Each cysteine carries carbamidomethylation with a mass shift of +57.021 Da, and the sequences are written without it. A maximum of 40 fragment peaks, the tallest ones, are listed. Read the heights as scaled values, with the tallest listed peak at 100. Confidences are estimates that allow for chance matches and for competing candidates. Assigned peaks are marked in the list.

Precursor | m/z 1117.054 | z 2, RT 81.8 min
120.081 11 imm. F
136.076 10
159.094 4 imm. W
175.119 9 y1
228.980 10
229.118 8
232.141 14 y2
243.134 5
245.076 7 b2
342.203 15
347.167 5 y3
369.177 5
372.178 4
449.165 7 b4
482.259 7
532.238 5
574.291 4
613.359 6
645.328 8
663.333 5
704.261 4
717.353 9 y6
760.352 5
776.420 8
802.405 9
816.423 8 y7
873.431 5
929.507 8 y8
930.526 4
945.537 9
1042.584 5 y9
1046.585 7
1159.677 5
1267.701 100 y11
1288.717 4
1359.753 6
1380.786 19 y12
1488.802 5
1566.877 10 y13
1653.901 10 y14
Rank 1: DEFGMSWLPQLLVQLEDGR (very strong)
PTMs: none; Calculated monoisotopic mass: 2232.0885 Da; Matched intensity: 58%; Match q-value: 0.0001; Observed mass: 2232.093 Da
Likely also present: ELEFNLEAEITPDFQLVVK [z=2] - b2 243.134, b3 372.178, y8 945.537, y9 1046.585, y10 1159.677, y11 1288.717, y12 1359.753, y13 1488.802

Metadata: Sample conditions: organism: Metallosphaera javensis; material: whole cells; treatment: none (host monoculture). Peptides were produced with trypsin as the protease. The mass spectrometer used was Orbitrap Exploris 480, with HCD as the fragmentation method.